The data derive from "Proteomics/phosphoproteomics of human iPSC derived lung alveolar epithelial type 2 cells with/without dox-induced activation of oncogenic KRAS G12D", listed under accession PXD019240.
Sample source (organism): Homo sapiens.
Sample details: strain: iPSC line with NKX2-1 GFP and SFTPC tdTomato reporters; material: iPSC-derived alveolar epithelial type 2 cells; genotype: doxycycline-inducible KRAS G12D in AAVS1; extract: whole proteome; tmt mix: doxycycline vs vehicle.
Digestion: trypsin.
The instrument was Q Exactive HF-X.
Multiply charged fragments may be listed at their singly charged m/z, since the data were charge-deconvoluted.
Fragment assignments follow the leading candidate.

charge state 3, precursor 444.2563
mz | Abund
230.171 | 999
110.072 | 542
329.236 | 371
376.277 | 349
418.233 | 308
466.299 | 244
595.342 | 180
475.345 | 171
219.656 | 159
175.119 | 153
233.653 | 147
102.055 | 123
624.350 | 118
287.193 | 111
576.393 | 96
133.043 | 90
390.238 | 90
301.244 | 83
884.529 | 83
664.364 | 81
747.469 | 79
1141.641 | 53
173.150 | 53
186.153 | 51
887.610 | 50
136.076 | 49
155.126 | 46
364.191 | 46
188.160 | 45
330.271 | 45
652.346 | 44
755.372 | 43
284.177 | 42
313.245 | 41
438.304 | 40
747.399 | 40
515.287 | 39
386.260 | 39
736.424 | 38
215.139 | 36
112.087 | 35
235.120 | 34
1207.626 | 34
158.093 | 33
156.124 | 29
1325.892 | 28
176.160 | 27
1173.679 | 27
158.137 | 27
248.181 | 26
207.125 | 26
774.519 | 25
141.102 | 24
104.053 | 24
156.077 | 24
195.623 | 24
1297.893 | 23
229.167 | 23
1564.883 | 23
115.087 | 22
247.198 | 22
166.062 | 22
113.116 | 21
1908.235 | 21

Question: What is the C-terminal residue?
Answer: Lysine, written K.

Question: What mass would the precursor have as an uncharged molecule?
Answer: (m/z − 1.00728) × 3 = 1329.747 Da.

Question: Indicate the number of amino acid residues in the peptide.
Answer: 7 residues.

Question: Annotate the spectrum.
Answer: imm(E) = 102.06; imm(H) = 110.07; imm(C(cam)) = 133.04; cleaved tag = 230.17; b2++ = 233.65; a1+ = 301.24; b1+ = 329.24; y1+ = 376.28; a2+ = 438.30; b2+ = 466.30; y2+ = 475.35; y3+ = 576.39; b3+ = 595.34; y4+ = 736.42; b4+ = 755.37

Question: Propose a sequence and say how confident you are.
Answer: {"[TMT6plex]-VHEC[Carbamidomethyl]TVK[TMT6plex]": "near certain"}